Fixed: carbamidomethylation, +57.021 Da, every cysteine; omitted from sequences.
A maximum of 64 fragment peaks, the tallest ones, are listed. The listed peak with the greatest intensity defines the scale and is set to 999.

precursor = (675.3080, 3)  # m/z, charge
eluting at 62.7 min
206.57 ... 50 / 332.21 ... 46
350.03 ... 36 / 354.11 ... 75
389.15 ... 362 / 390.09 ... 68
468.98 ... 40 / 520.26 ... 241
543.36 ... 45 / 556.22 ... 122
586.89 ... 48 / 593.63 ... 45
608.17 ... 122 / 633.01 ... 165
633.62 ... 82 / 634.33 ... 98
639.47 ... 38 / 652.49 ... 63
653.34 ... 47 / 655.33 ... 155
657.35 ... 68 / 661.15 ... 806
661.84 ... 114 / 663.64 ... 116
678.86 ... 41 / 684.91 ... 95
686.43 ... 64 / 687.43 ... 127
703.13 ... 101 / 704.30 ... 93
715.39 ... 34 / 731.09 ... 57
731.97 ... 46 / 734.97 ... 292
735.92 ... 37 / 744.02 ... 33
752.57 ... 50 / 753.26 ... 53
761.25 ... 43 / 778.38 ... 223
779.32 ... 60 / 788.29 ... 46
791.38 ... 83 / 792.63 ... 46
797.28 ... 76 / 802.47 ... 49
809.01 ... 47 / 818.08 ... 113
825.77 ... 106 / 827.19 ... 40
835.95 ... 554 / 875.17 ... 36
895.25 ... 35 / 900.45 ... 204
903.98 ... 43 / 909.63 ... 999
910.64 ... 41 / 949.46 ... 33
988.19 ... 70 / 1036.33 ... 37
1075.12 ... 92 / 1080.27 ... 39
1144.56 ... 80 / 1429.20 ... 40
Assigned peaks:
y3 332.21
y4 389.15
y5 520.26
y8 791.38
y10 949.46
y11 1036.33
y13++ 633.01
y15++ 734.97
y16++ 778.38
y17++ 835.95
y18++ 909.63
b2 354.11
b3 468.98
b4 556.22
b5 703.13
b7 875.17
b8 988.19
b15++ 818.08
b17++ 903.98
y18-H2O++ 900.45
b11-H2O++ 608.17
y14++ or b12++ 661.15
b13-H2O++ or y7-NH3 687.43
y4 iso1 390.09
Hits:
  (carb)-YFDSFGDLSSASAIMGNAK: 80%

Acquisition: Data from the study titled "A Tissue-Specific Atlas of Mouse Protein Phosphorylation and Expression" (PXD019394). Origin (species): Mus musculus. Sample conditions: run type: fraction series; material: testis; extract: phosphopeptides, SCX-IMAC enrichment; fraction: 2. Digested with trypsin. Setup: LTQ Orbitrap, CID. The fragment scans are low resolution (about ±0.5 m/z).